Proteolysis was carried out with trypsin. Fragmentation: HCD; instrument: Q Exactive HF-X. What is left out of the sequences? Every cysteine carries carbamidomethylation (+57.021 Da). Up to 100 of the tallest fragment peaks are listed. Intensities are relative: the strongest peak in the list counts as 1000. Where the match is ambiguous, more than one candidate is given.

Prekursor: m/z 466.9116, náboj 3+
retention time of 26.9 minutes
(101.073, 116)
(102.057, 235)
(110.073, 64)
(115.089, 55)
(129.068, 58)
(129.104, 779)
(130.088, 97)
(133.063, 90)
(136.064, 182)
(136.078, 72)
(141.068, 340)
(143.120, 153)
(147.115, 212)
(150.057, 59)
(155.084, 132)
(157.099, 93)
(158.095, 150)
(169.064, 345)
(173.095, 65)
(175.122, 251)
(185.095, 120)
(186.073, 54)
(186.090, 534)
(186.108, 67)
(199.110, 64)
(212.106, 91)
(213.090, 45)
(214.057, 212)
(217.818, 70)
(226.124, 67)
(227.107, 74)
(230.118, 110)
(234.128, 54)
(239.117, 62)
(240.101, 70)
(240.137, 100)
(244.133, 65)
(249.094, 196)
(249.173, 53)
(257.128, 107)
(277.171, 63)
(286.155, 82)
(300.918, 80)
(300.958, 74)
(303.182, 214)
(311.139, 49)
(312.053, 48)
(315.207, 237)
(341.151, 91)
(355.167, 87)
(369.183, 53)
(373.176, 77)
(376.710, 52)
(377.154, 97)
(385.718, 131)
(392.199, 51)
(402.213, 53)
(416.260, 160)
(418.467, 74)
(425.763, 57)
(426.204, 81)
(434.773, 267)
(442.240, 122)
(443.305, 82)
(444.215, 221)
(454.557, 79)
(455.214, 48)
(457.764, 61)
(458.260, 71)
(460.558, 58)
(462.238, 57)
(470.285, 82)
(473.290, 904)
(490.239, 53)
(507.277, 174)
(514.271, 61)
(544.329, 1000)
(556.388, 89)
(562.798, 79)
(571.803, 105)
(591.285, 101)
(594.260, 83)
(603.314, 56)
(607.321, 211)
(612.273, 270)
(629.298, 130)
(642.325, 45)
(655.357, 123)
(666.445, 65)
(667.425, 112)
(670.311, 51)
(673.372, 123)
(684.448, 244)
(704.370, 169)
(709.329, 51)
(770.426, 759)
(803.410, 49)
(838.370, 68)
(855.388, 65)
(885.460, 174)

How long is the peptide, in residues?
Length: 13 residues.

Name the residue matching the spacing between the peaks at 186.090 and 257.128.
They sit 71.038 apart, and that matches alanine (A) (residue mass 71.037).

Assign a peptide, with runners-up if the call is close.
#1 ANAEKDPEAGLQR	99%

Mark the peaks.
101.07	immonium Q
102.06	immonium E
129.07	AG internal
158.10	a2
169.06	b2-NH3
175.12	y1
185.10	DP-CO internal
186.09	b2
199.11	PE-CO internal
213.09	DP internal
227.11	PE internal
239.12	b3-H2O
240.10	b3-NH3
244.13	KD internal
257.13	b3
286.16	y2-NH3
303.18	y2
355.17	b7-NH3 2+
373.18	EKD internal
376.71	y7-H2O 2+
385.72	y7 2+
444.22	AEKD internal
455.21	b9-NH3 2+
473.29	y4
507.28	y9 2+
514.27	b5
544.33	y5
562.80	y10-H2O 2+
571.80	y10 2+
607.32	y11 2+
612.27	b6-NH3
629.30	b6
655.36	y6-H2O
673.37	y6
709.33	b7-NH3
770.43	y7
838.37	b8-NH3
855.39	b8
885.46	y8

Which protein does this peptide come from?
Divergent PAP2 family protein (BTBSAS_220013, A0A1D2L1H4, Brochothrix thermosphacta), residues 115 to 127.

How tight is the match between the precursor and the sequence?
theoretical_mz=466.9039; error=+16.5 ppm.

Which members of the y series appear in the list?
y1, y2, y4, y5, y6, y7, y8, y9, y10 and y11.

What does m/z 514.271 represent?
Ion b5 is the peak at m/z 514.271: the first 5 residues (ANAEK), charge 1+.